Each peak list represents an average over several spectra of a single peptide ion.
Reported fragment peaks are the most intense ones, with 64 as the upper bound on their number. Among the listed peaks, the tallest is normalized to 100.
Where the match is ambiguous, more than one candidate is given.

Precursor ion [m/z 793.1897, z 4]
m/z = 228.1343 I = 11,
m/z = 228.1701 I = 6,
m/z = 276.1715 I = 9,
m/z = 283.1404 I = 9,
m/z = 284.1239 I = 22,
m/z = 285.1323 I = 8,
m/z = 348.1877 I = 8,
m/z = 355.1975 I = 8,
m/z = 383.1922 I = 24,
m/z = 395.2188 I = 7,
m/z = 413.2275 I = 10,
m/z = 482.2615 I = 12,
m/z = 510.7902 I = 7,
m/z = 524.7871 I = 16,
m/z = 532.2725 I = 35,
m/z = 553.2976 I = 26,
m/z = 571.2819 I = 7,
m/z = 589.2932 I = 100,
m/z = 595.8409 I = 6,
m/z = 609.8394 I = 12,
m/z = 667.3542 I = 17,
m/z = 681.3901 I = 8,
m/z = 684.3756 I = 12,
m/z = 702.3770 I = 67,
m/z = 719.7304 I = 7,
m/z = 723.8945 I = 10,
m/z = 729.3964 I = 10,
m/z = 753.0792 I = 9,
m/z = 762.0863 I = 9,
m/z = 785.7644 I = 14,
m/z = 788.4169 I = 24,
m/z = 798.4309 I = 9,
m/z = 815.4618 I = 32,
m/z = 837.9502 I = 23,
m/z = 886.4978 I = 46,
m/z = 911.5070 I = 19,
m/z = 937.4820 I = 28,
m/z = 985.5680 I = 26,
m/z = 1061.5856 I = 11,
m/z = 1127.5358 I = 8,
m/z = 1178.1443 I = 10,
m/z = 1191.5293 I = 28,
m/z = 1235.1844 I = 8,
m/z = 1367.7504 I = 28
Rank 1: KFHGQTVLHGIDLEVKPGEVVAIIGPSGSGK
P(correct): 0.99
Lower-ranked matches: -
PTMs: none
Chemical formula: C143H233N39O42
Calculated monoisotopic mass: 3168.7295 Da
Cleavages seen: 19 of 30
Order not shown by the fragments: K1-F2, G4-V7, P17-V20, P26-S27, G28-K31
Marked peaks: 589.2932 y7 | 702.3770 y8 | 886.4978 y10 | 532.2725 y6 | 815.4618 y9 | 1367.7504 y15 | 985.5680 y11 | 553.2976 b10^2 | 788.4169 b14^2 | 383.1922 int. PGEV | 837.9502 b15^2 | 284.1239 int. PGE | 911.5070 b8 | 667.3542 b12^2 | 524.7871 b9^2 | 785.7644 b22^3 | 482.2615 int. PGEVV | 609.8394 b11^2 | 684.3756 y15^2 | 1061.5856 y22^2 | 413.2275 b3 | 723.8945 b13^2 | 1178.1443 b22^2 | 798.4309 b7 | 276.1715 b2 | 762.0863 b21^3 | 285.1323 int. FH | 348.1877 y4 | 355.1975 int. IGPS | 571.2819 y7-H2O | 395.2188 b3-H2O | 228.1701 int. VK

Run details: Biological source: Escherichia coli. Which fragmentation method? HCD.